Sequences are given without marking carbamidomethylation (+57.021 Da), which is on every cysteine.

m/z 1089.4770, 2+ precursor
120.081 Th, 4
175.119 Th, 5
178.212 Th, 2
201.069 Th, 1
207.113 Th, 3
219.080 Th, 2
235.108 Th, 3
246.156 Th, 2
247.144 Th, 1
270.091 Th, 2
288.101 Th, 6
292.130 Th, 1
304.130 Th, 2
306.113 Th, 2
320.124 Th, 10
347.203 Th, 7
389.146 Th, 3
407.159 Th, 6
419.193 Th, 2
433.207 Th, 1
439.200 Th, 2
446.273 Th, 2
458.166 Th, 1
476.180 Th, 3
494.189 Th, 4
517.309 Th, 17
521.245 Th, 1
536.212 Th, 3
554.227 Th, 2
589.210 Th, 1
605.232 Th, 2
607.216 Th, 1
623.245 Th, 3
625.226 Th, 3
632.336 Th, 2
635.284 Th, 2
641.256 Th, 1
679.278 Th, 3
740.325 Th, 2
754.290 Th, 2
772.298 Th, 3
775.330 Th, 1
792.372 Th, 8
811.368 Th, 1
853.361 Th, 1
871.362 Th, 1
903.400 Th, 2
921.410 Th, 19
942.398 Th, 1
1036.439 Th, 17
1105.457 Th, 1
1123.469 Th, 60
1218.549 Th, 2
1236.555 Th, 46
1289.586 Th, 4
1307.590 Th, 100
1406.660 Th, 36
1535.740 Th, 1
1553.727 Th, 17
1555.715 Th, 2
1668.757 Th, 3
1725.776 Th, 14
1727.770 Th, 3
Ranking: {"MSSFGDFVALSDECDAVTAR": 0.99}
Mods: only the fixed ones
Bond coverage: 18 of 19
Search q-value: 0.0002
Protein's organism: Trichoplusia ni
Order taken from the database: M1-S2
Peak annotations: y1 at 175.119 | y2 at 246.156 | y3 at 347.203 | y4 at 446.273 | y5 at 517.309 | y6 at 632.336 | y7 at 792.372 | y8 at 921.410 | y9 at 1036.439 | y10 at 1123.469 | y11 at 1236.555 | y12 at 1307.590 | y13 at 1406.660 | y14 at 1553.727 | y15 at 1668.757 | y16 at 1725.776 | b2 at 219.080 | b3 at 306.113 | b6 at 625.226 | b7 at 772.298 | b8 at 871.362 | b9 at 942.398 | y8-H2O at 903.400 | y10-H2O at 1105.457 | y11-H2O at 1218.549 | y12-H2O at 1289.586 | b2-H2O at 201.069 | b3-H2O at 288.101 | b6-H2O at 607.216 | b7-H2O at 754.290 | b8-H2O at 853.361 | int(SF-CO) at 207.113 | int(SF) at 235.108 | int(FV) at 247.144 | int(SFG) at 292.130 | int(FGD) at 320.124 | int(SFGD) at 407.159 | int(GDFV) at 419.193 | int(DFVA) at 433.207 | immonium F at 120.081

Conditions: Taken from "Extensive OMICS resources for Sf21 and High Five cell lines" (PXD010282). The study's record names Spodoptera frugiperda and Trichoplusia ni. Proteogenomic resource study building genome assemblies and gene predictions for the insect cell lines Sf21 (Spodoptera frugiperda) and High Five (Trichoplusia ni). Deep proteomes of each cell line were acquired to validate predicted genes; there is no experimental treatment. The sample: strain: High Five; material: cells; extract: tryptic peptides, high pH reversed-phase prefractionated; method: MaxQuant Andromeda peak list, HCD FTMS. The proteins underwent trypsin digestion. Fragment peaks have been charge-reduced to 1+ wherever their charge could be determined.